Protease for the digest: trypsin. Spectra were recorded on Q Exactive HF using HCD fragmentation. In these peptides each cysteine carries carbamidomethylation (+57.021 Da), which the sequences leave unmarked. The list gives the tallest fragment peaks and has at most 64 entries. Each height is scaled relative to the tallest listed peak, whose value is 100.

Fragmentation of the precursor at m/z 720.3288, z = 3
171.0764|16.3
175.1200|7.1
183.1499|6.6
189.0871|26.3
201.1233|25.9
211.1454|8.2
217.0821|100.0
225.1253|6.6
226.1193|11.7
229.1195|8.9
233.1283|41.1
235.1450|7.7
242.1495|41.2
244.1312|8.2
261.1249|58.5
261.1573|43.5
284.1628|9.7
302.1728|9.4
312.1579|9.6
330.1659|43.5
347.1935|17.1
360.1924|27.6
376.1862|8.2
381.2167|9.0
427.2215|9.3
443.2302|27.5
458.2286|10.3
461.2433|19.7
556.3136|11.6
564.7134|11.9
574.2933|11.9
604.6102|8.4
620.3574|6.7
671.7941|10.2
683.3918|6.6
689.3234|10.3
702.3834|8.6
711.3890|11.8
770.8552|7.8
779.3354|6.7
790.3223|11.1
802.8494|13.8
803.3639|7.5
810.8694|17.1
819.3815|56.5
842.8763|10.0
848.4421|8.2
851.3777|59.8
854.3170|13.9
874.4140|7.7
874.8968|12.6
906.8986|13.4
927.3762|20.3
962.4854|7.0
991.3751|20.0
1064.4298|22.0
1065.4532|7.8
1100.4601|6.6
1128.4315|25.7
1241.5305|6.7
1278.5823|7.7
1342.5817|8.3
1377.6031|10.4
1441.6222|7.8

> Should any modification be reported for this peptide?
Yes. On the peptide: oxidation on M15.

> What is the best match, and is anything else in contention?
TDIQPYVTIHHNCGM(ox)DNK (confidence 99%)

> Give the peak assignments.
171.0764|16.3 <?>
175.1200|7.1 <?>
183.1499|6.6 <?>
189.0871|26.3 <a2>
201.1233|25.9 <internal VT>
211.1454|8.2 <?>
217.0821|100.0 <b2>
225.1253|6.6 <?>
226.1193|11.7 <internal QP>
229.1195|8.9 <internal DI>
233.1283|41.1 <internal PY-CO>
235.1450|7.7 <?>
242.1495|41.2 <internal IQ>
244.1312|8.2 <y2-NH3>
261.1249|58.5 <internal PY>
261.1573|43.5 <y2>
284.1628|9.7 <?>
302.1728|9.4 <a3>
312.1579|9.6 <b3-H2O>
330.1659|43.5 <b3>
347.1935|17.1 <?>
360.1924|27.6 <internal PYV>
376.1862|8.2 <y3>
381.2167|9.0 <?>
427.2215|9.3 <?>
443.2302|27.5 <?>
458.2286|10.3 <b4>
461.2433|19.7 <internal PYVT>
556.3136|11.6 <?>
564.7134|11.9 <y9++>
574.2933|11.9 <?>
604.6102|8.4 <?>
620.3574|6.7 <?>
671.7941|10.2 <y11++>
683.3918|6.6 <?>
689.3234|10.3 <?>
702.3834|8.6 <?>
711.3890|11.8 <internal PYVTIH>
770.8552|7.8 <y13-CH4SO++>
779.3354|6.7 <?>
790.3223|11.1 <y7-CH4SO>
802.8494|13.8 <y13++>
803.3639|7.5 <?>
810.8694|17.1 <?>
819.3815|56.5 <y14-CH4SO++>
842.8763|10.0 <y14-NH3++>
848.4421|8.2 <?>
851.3777|59.8 <y14++>
854.3170|13.9 <y7>
874.4140|7.7 <?>
874.8968|12.6 <?>
906.8986|13.4 <y15-NH3++>
927.3762|20.3 <y8-CH4SO>
962.4854|7.0 <?>
991.3751|20.0 <y8>
1064.4298|22.0 <y9-CH4SO>
1065.4532|7.8 <?>
1100.4601|6.6 <?>
1128.4315|25.7 <y9>
1241.5305|6.7 <y10>
1278.5823|7.7 <?>
1342.5817|8.3 <y11>
1377.6031|10.4 <?>
1441.6222|7.8 <y12>

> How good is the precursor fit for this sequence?
Calculation gives m/z 720.3263, hence an error of +3.4 ppm.

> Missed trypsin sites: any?
None present.

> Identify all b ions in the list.
b2, b3 and b4.

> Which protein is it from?
Transthyretin-like family protein (ttr-48, Q23378, Caenorhabditis elegans), residues 94 to 111.